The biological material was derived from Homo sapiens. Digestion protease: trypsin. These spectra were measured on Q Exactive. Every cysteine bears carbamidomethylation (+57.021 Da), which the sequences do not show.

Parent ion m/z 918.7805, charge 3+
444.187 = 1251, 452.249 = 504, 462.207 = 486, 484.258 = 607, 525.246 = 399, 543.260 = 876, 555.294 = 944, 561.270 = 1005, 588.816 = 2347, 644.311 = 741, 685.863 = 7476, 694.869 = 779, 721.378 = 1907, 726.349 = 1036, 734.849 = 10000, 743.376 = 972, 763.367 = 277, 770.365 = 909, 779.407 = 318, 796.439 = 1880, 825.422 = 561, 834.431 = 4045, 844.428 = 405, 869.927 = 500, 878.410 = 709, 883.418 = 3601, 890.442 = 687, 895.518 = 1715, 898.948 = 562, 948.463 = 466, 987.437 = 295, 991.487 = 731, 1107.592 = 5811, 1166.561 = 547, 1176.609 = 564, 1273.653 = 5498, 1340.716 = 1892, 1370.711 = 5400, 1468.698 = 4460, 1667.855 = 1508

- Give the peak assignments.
  m/z 734.849: y13++
m/z 685.863: y13-H3PO4++
m/z 1107.592: y10
m/z 1273.653: y12-H3PO4
m/z 1370.711: y13-H3PO4
m/z 1468.698: y13
m/z 834.431: y16-H3PO4++
m/z 883.418: y16++
m/z 588.816: y11-H3PO4++
m/z 721.378: y14-H3PO4++
m/z 796.439: y7
m/z 895.518: y8
m/z 1667.855: y16-H3PO4
m/z 444.187: b4-H2O
m/z 726.349: y13-NH3++
m/z 561.270: b5
m/z 743.376: b7-H2O
m/z 555.294: y5
m/z 770.365: y14++
m/z 543.260: b5-H2O
m/z 644.311: b6-H2O
m/z 484.258: y4
m/z 1176.609: y11-H3PO4
m/z 898.948: y17-H3PO4++
m/z 462.207: b4
m/z 779.407: y7-NH3

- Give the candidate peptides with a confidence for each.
  TVTCVTVVEPEAPPS[Phospho]PDVLQAATHR
Estimated probability: 0.99

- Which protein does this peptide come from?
  PHD and RING finger domain-containing protein 1 (PHRF1, Q9P1Y6), residues 959 to 983.

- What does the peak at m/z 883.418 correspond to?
  The peak at m/z 883.418 comes from y16++, that is, the last 16 residues (PEAPPSPDVLQAATHR), charge 2+.

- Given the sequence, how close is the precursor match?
  The m/z calculates to 918.7771, so the error is +3.7 ppm.